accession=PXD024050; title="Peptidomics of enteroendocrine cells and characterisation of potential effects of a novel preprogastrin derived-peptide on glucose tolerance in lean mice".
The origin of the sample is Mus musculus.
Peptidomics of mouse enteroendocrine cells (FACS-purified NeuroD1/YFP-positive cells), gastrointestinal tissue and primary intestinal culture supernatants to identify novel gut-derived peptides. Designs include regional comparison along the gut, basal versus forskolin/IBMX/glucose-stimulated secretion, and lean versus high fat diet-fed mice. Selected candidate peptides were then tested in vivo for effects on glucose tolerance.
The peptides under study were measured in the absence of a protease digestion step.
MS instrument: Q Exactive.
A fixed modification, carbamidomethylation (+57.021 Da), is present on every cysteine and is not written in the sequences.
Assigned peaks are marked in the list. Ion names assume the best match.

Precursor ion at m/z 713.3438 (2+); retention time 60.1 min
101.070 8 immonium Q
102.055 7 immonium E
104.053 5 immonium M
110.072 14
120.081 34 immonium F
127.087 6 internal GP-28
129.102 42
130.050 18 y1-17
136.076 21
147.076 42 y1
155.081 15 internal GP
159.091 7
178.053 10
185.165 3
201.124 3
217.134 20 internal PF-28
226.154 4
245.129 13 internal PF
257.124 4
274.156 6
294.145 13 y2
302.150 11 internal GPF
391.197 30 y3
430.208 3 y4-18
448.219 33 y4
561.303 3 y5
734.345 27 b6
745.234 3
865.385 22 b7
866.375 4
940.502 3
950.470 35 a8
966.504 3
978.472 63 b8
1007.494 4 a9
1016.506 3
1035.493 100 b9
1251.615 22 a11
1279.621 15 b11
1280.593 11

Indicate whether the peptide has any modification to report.
None to report.

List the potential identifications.
FRVSEDMLGPFQ
Est. probability: 99%

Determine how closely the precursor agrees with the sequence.
Theory gives m/z 713.3452; the error is then -2.0 ppm.

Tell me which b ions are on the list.
b6, b7, b8, b9 and b11.

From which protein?
Mucin-2 (Muc5ac, E9QAQ8), residues 3444 to 3455; it is shared, with other genes numbering 1.